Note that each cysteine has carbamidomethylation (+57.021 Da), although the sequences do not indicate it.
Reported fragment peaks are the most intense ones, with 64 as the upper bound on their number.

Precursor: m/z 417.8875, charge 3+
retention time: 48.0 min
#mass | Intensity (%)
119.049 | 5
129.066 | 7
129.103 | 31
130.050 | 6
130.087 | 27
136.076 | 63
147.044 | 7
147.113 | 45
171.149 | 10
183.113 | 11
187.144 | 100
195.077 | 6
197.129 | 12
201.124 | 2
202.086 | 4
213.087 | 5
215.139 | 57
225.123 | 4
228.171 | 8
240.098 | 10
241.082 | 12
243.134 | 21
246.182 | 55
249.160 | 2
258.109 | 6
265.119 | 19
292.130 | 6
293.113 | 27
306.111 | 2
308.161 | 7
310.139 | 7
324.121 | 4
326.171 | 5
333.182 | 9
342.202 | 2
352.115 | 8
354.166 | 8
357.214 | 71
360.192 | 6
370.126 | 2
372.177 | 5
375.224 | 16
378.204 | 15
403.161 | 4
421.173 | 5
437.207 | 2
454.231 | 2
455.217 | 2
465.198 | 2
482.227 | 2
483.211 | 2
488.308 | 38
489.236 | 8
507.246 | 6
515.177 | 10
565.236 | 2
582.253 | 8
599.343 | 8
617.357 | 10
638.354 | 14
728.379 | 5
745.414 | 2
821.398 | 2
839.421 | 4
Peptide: TLYEQEIEVK
Conf.: near certain, 99%
Mods: none
Molecular formula: C56H90N12O20
Bonds covered: 8 of 9
From protein: Procollagen galactosyltransferase 2 (COLGALT2, Q8IYK4)
Residues: 362-371
Organism: Homo sapiens
Observed mass: 1250.641 Da
Stretches of unproven order: T1-L2
Marked peaks: 147.113 (y1), 246.182 (y2), 375.224 (y3), 488.308 (y4), 617.357 (y5), 745.414 (y6), 215.139 (b2), 378.204 (b3), 507.246 (b4), 129.103 (y1-H2O), 130.087 (y1-NH3), 228.171 (y2-H2O), 357.214 (y3-H2O), 599.343 (y5-H2O), 728.379 (y6-NH3), 197.129 (b2-H2O), 360.192 (b3-H2O), 489.236 (b4-H2O), 187.144 (a2), 225.123 (internal-EI-H2O), 240.098 (internal-EQ-H2O), 243.134 (internal-EI), 258.109 (internal-EQ), 265.119 (internal-YE-CO), 293.113 (internal-YE), 342.202 (internal-IEV), 354.166 (internal-EIE-H2O), 372.177 (internal-EIE), 403.161 (internal-YEQ-H2O), 421.173 (internal-YEQ), 136.076 (Y immonium)

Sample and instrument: Organism of origin: Homo sapiens. Digestion enzyme: trypsin. Fragmentation method: HCD.